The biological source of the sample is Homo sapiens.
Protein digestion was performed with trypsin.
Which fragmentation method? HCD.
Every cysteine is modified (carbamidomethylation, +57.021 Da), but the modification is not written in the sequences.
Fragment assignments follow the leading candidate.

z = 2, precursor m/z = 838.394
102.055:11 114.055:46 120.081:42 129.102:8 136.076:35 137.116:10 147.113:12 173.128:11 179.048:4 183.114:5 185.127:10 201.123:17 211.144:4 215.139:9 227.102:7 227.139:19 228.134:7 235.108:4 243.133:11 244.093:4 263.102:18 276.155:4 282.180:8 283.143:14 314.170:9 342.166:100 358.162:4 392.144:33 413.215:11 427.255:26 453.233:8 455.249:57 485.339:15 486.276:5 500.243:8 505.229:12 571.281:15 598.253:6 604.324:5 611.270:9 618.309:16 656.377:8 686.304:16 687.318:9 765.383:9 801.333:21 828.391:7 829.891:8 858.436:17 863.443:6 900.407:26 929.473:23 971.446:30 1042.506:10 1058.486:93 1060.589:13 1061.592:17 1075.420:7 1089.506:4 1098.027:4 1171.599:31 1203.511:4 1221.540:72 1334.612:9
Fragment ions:
147.113: y1
276.155: y2
413.215: y3
500.243: y4
571.281: y5
686.304: y6
801.333: y7
900.407: y8
971.446: y9
1058.486: y10
1221.540: y11
611.270: y11^2
1334.612: y12
114.055: b1
227.139: b2
342.166: b3
455.249: b4
618.309: b5
129.102: y1-18
1203.511: y11-18
314.170: a3
427.255: a4
829.891: precursor-17^2
102.055: Imm-E
136.076: Imm-Y
Leading candidate: (+42.01)-ALDIYSAVDDASHEK - 99%
Modifications: acetylation on the N-terminus
Theoretical neutral mass: 1674.7737 Da
Bonds covered: 14 of 14
Neutral mass: 1674.773 Da